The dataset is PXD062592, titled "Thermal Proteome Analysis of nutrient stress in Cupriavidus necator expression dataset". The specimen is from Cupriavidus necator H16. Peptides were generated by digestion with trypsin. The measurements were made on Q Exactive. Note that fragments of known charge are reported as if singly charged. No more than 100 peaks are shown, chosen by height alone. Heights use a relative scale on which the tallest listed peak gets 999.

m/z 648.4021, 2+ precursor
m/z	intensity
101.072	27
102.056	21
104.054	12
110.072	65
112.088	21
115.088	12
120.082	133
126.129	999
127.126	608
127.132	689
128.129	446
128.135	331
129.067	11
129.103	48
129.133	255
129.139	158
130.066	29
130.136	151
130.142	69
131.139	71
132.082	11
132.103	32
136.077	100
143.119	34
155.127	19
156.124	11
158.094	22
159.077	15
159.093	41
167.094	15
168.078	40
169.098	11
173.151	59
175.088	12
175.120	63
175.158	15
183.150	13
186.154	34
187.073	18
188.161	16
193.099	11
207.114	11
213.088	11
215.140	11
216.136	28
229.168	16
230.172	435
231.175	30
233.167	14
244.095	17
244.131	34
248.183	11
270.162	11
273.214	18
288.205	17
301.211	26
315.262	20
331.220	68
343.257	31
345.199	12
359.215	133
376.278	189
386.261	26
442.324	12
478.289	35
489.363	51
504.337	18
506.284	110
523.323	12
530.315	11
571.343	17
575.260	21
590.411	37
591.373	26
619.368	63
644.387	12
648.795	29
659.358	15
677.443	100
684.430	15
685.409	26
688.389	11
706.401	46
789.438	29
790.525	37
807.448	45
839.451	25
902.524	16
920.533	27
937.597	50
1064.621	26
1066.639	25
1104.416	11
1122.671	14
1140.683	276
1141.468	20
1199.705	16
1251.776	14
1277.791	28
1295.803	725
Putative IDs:
1. [TMT6plex]-EFISTIK[TMT6plex] (confidence 50%)
2. [TMT6plex]-EFLSTIK[TMT6plex] (confidence 50%)
Leucine and isoleucine cannot be told apart here.
Fragment assignments for the first candidate: E immonium at 102.056; F immonium at 120.082; reporter at 126.129; reporter at 127.126; reporter at 127.132; reporter at 128.129; reporter at 128.135; reporter at 129.133; reporter at 129.139; reporter at 130.136; reporter at 130.142; reporter at 131.139; cleaved tag at 230.172; cleaved tag 13C at 231.175; a1 at 331.220; b1 at 359.215; y1 at 376.278; a2 at 478.289; y2 at 489.363; b2 at 506.284; y3 at 590.411; a3 at 591.373; b3 at 619.368; y4 at 677.443; b4-H2O at 688.389; b4 at 706.401; b5-H2O at 789.438; y5 at 790.525; b5 at 807.448; b6-H2O at 902.524; b6 at 920.533; y6 at 937.597; parent at 1295.803